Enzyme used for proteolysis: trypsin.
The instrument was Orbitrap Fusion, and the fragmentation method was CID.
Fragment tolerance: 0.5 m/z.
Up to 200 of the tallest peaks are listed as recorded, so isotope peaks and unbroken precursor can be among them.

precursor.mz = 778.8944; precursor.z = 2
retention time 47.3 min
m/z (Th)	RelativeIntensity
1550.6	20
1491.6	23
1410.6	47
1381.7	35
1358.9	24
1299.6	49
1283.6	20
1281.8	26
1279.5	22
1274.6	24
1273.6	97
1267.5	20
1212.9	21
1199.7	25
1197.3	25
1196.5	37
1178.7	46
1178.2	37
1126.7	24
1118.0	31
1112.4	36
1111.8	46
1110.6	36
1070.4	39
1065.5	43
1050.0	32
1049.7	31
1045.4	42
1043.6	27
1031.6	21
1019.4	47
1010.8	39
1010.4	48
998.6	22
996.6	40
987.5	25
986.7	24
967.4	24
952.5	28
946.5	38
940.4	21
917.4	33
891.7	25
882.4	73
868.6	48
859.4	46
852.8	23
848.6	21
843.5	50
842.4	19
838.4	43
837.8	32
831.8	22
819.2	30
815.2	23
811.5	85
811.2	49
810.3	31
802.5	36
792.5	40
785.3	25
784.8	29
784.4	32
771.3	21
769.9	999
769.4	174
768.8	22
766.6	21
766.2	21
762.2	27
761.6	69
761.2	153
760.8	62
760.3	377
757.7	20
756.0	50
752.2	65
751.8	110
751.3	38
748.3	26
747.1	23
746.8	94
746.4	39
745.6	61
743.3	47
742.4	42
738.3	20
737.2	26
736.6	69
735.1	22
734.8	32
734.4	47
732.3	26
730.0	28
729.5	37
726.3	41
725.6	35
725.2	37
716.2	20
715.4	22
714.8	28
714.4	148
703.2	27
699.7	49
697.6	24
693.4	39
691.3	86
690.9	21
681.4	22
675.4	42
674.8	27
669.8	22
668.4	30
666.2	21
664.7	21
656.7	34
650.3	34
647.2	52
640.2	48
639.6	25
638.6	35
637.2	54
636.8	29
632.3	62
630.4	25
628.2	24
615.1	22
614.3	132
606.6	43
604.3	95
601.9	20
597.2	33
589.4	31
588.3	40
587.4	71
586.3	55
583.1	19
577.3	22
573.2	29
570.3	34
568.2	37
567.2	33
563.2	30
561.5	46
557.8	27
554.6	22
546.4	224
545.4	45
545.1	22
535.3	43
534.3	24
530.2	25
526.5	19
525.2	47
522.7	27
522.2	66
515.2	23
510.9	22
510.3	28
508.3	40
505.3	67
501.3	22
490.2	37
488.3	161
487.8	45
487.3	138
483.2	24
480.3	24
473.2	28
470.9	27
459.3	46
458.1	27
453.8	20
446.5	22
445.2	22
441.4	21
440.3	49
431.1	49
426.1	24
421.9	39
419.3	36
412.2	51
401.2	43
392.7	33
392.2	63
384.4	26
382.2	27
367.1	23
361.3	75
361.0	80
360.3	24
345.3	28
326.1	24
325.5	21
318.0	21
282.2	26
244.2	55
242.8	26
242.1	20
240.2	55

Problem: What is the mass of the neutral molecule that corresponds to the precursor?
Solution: It is 1555.774 Da, since (m/z − 1.00728) × 2 gives that value.

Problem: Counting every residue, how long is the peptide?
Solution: It has 14 residues.

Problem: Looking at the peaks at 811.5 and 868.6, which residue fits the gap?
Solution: Measured gap 57.1 versus residue mass 57.0: a match to glycine (G).

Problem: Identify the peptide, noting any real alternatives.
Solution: EQSTDQGSHLITLK, almost certain, 99%

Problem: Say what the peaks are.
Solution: 361.3 y3 | 587.4 y5 | 811.5 y7 | 868.6 y8 | 996.6 y9 | 714.4 y13(2+) | 1196.5 b11 | 240.2 b2-H2O | 1065.5 b10-H2O | 769.9 p-H2O(2+)

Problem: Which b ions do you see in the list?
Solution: b11.

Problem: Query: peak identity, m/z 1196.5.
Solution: The signal at m/z 1196.5 is annotated b11: the first 11 residues (EQSTDQGSHLI), charge 1+.